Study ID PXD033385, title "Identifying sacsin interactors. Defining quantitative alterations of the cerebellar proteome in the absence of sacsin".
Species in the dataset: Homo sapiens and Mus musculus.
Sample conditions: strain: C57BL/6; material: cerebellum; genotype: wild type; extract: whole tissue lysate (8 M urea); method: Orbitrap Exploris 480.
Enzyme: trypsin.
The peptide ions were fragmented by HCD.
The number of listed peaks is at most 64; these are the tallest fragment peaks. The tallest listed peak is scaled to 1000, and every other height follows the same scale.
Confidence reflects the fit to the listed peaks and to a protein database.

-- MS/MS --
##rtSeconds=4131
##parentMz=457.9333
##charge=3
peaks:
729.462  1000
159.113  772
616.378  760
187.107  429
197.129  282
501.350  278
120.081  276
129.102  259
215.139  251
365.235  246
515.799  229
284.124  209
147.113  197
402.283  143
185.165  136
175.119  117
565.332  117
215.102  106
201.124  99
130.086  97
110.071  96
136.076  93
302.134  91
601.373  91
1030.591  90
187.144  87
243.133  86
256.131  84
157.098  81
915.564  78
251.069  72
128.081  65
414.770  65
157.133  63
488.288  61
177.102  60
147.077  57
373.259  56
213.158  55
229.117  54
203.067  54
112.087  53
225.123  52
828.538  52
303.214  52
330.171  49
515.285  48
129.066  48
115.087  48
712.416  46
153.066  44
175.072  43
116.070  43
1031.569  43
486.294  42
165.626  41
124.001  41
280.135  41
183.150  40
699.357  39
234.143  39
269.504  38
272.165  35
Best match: ELVDSVLDVVRK
Est. probability: 0.99
Runners-up: none found
Modifications: none
Error: +0.8 ppm
Share of listed intensity explained: 72%
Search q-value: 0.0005
Cleavage: one end was not made by the enzyme
Order not shown by the fragments: E1-L2
Labelled peaks: 147.113 y1 +K, 303.214 y2 +R, 402.283 y3 +V, 501.350 y4 +V, 616.378 y5 +D, 729.462 y6 +L, 365.235 y6²⁺, 828.538 y7 +V, 414.770 y7²⁺, 915.564 y8 +S, 1030.591 y9 +D, 515.799 y9²⁺, 565.332 y10²⁺ +V, 243.133 b2 +EL, 129.102 y1-H2O, 130.086 y1-NH3, 225.123 b2-H2O, 215.139 a2, 159.113 internal SV-CO, 175.072 internal DS-CO, 185.165 internal LV-CO, 187.107 internal SV, 201.124 internal LD-CO, 203.067 internal DS, 213.158 internal LV, 215.102 internal VD, 229.117 internal LD, 284.124 internal VDS-H2O, 302.134 internal VDS, 112.087 immonium R-NH3